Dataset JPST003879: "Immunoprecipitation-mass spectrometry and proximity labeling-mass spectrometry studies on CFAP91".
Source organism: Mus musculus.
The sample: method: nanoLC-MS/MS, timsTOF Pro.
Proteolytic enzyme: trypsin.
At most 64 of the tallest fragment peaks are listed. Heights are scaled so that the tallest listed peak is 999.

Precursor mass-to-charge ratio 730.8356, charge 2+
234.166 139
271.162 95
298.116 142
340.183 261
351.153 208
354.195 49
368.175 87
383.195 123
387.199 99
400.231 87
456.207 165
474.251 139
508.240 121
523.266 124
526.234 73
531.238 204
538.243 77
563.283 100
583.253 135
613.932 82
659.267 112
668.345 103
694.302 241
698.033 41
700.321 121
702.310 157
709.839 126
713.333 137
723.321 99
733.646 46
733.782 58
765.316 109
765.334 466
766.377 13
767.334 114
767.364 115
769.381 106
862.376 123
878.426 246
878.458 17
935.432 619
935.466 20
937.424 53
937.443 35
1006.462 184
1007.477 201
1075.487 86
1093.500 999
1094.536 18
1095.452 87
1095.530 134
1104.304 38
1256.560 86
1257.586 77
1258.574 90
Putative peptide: [+57.0215]-FYSAGLAYC[+57.0215]HSK, probability 0.85
Modified residues: carbamidomethylation on the N-terminus and carbamidomethylation on C9 | Molecular formula: C66H93N17O19S | Theoretical neutral mass: 1459.6554 Da | Intensity explained: 45% | Bond coverage: 8 of 11 | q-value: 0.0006 | Neutral mass: 1459.657 Da
Peak assignments:
- y4, 531.238
- y5, 694.302
- y6, 765.334
- y7, 878.426
- y8, 935.432
- y9, 1006.462
- y10, 1093.500
- y11, 1256.560
- b4, 526.234
- b5, 583.253
- b7, 767.364
- y10-H2O, 1075.487
- y10-H2O++, 538.243